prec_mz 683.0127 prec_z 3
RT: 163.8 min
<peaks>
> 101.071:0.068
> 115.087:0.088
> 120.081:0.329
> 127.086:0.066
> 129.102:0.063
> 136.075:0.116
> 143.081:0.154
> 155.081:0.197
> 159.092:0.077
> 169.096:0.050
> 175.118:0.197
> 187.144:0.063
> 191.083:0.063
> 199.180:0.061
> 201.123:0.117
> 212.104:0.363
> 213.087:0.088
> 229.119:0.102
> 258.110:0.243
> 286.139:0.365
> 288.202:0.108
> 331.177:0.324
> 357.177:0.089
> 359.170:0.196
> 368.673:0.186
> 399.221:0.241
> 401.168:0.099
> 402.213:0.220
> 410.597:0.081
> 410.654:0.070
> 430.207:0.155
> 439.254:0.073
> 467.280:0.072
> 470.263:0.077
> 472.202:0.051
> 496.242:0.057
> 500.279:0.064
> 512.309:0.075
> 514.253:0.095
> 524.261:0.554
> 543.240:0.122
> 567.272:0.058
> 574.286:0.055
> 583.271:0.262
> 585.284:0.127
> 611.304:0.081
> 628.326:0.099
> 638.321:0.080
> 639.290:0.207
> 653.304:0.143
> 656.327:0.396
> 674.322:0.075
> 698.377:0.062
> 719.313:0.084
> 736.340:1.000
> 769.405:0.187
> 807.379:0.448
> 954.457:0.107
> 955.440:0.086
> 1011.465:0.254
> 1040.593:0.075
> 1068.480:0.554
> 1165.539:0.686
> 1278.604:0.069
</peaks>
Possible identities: {"AADIDGLIIPGGFAPDYWR": "almost certain, 99%"}
Modifications: none
Molecular formula: C96H139N23O27
Calculated monoisotopic mass: 2046.0211 Da
Precursor mass error: -2.3 ppm
Intensity explained: 77%
Bond coverage: 14 of 18
Protein match: DJ-1/PfpI domain-containing protein (DPMN_169386, A0A9D4DUK1)
Location: 63-81
Peak labels:
<peaks>
> 101.071:0.068 [none]
> 115.087:0.088 [a2]
> 120.081:0.329 [F immonium]
> 127.086:0.066 [PG-CO internal]
> 129.102:0.063 [none]
> 136.075:0.116 [Y immonium]
> 143.081:0.154 [b2]
> 155.081:0.197 [PG internal]
> 159.092:0.077 [W immonium]
> 169.096:0.050 [AP internal]
> 175.118:0.197 [y1]
> 187.144:0.063 [none]
> 191.083:0.063 [none]
> 199.180:0.061 [none]
> 201.123:0.117 [DI-CO internal]
> 212.104:0.363 [PGG internal]
> 213.087:0.088 [PD internal]
> 229.119:0.102 [DI internal]
> 258.110:0.243 [b3]
> 286.139:0.365 [IDG internal]
> 288.202:0.108 [none]
> 331.177:0.324 [none]
> 357.177:0.089 [none]
> 359.170:0.196 [PGGF internal]
> 368.673:0.186 [y5++]
> 399.221:0.241 [IDGL internal]
> 401.168:0.099 [DIDG internal]
> 402.213:0.220 [none]
> 410.597:0.081 [none]
> 410.654:0.070 [none]
> 430.207:0.155 [PGGFA internal]
> 439.254:0.073 [none]
> 467.280:0.072 [none]
> 470.263:0.077 [none]
> 472.202:0.051 [none]
> 496.242:0.057 [none]
> 500.279:0.064 [none]
> 512.309:0.075 [none]
> 514.253:0.095 [none]
> 524.261:0.554 [y3]
> 543.240:0.122 [b6]
> 567.272:0.058 [none]
> 574.286:0.055 [none]
> 583.271:0.262 [y10++]
> 585.284:0.127 [none]
> 611.304:0.081 [none]
> 628.326:0.099 [a7]
> 638.321:0.080 [b7-H2O]
> 639.290:0.207 [y4]
> 653.304:0.143 [none]
> 656.327:0.396 [b7]
> 674.322:0.075 [none]
> 698.377:0.062 [none]
> 719.313:0.084 [y5-NH3]
> 736.340:1.000 [y5]
> 769.405:0.187 [b8]
> 807.379:0.448 [y6]
> 954.457:0.107 [y7]
> 955.440:0.086 [none]
> 1011.465:0.254 [y8]
> 1040.593:0.075 [none]
> 1068.480:0.554 [y9]
> 1165.539:0.686 [y10]
> 1278.604:0.069 [y11]
</peaks>

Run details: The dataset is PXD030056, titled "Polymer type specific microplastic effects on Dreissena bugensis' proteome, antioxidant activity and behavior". The sample under study is from Dreissena rostriformis bugensis. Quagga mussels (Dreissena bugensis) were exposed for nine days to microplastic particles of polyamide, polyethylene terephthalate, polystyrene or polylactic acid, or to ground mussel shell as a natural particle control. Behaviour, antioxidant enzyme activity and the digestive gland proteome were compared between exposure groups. Sample conditions: material: digestive gland. The enzyme used for digestion was trypsin. The experiment used Q Exactive HF-X as its mass spectrometer.